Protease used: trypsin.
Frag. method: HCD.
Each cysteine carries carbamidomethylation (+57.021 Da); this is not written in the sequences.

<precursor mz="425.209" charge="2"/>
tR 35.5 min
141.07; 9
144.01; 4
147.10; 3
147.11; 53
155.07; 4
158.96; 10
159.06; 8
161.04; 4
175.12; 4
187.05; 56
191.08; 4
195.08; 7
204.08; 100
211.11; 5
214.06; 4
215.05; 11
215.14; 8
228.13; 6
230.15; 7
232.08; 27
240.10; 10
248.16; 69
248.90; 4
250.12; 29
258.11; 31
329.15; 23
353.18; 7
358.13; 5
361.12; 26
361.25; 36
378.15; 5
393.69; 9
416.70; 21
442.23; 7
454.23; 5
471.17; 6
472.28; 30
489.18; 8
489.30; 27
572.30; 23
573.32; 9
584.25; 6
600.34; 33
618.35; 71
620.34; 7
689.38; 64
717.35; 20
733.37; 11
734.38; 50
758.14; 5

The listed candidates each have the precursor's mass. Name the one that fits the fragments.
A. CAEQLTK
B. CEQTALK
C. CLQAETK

Candidate A. b and y ions with a match: 9 for A, 2 for B and 3 for C.

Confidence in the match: 99%
Ion assignments: 147.11 is y1; 204.08 is a2; 214.06 is b2-18; 215.14 is LT internal; 230.15 is y2-18; 232.08 is b2; 240.10 is EQ-18 internal; 248.16 is y2; 258.11 is EQ internal; 329.15 is AEQ internal; 361.12 is b3; 361.25 is y3; 471.17 is b4-18; 472.28 is y4-17; 489.18 is b4; 489.30 is y4; 584.25 is b5-18; 600.34 is y5-18; 618.35 is y5; 689.38 is y6